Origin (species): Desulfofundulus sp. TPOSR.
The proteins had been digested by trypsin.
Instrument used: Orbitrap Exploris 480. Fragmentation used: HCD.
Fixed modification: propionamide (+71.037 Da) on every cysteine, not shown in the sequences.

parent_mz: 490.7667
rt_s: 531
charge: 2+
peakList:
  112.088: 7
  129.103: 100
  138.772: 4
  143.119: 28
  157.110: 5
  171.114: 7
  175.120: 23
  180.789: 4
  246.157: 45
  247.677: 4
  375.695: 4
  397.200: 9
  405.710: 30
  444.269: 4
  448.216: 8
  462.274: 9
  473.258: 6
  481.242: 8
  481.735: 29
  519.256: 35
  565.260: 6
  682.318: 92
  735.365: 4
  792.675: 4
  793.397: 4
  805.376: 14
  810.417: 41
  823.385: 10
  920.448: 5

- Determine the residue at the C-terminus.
  R, that is, arginine.

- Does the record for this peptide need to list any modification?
  Negative.

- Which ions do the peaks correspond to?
  y6 (682.318); y2 (246.157); y7 (810.417); y5 (519.256); y7++ (405.710); a2 (143.119); y1 (175.120); y7-NH3++ (397.200); b4 (462.274); y4 (448.216); b2 (171.114); imm R-NH3 (112.088); y1-H2O (157.110); b7 (735.365)

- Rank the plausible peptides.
  1. AVKYASDAR - 99%

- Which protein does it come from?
  FMN-binding glutamate synthase family protein (GFC01_10015, A0A6N7IRP7, Desulfofundulus thermobenzoicus), residues 315 to 323 (shared; other genes: 1).

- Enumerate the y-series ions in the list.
  y1, y2, y4, y5, y6 and y7.

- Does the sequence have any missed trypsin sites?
  Missed sites: 1, after K3.

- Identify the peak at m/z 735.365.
  That's b7 at m/z 735.365, in other words the first 7 residues (AVKYASD), charge 1+.